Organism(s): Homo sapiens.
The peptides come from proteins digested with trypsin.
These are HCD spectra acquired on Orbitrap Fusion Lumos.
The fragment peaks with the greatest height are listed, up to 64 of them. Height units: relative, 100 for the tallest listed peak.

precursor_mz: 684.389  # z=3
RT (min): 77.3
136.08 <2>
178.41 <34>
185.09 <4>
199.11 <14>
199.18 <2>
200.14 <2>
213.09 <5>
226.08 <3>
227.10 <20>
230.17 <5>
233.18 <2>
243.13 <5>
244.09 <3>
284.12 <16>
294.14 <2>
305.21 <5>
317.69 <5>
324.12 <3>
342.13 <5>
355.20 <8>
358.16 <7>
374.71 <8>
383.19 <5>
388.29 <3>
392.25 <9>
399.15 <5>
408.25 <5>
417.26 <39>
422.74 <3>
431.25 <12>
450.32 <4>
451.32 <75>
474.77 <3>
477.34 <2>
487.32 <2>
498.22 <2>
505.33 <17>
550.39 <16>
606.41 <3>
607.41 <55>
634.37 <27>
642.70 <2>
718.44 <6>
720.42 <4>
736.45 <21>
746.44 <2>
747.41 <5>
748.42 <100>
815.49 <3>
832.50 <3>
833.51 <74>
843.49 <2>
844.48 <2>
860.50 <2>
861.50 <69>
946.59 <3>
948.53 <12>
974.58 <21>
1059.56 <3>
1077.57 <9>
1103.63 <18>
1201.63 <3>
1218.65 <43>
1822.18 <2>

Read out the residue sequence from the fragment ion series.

Precursor m/z 684.389, charge 3+, neutral mass 2050.145 Da.

For the y series, read from the C-terminus and start from water plus a proton (19.018):
y1 451.32: +432.30 = K(+304.21)
y2 550.39: +99.07 = V
y3 607.41: +57.02 = G
y4 736.45: +129.04 = E
y5 833.51: +97.06 = P
y6 948.53: +115.02 = D
y7 1077.57: +129.04 = E
End of the y ladder to MH+: 973.58 = unidentified residues

b series (read from the N-terminus; start 1.007, a proton):
b1 392.25: +391.24 = S with the terminal +304.21
b2 505.33: +113.08 = L/I
b3 634.37: +129.04 = E
b4 748.42: +114.05 = N
b5 861.50: +113.08 = L/I
b6 974.58: +113.08 = L/I
b7 1103.63: +129.05 = E
b8 1218.65: +115.02 = D

The matching sequence is [TMTpro]-SLENLLEDPEGVK[TMTpro], which has a calculated mass of 2050.144 Da. These steps cannot tell L from I.

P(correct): 0.99
Matched peaks: 185.09 [int. DP-CO], 199.11 [int. PE-CO], 213.09 [int. DP], 226.08 [int. EN-H2O], 227.10 [int. PE], 243.13 [int. LE], 244.09 [int. EN], 284.12 [int. PEG], 305.21 [intact tag], 324.12 [int. EDP-H2O], 342.13 [int. EDP], 358.16 [int. LED], 383.19 [int. PEGV], 392.25 [b1], 399.15 [int. DPEG], 408.25 [y5-H2O 2+], 417.26 [y5 2+], 451.32 [y1], 474.77 [y6 2+], 477.34 [a2], 487.32 [b2-H2O], 505.33 [b2], 550.39 [y2], 607.41 [y3], 634.37 [b3], 718.44 [y4-H2O], 720.42 [a4], 736.45 [y4], 748.42 [b4], 815.49 [y5-H2O], 833.51 [y5], 843.49 [b5-H2O], 844.48 [b5-NH3], 861.50 [b5], 946.59 [a6], 948.53 [y6], 974.58 [b6], 1059.56 [y7-H2O], 1077.57 [y7], 1103.63 [b7], 1201.63 [b8-NH3], 1218.65 [b8]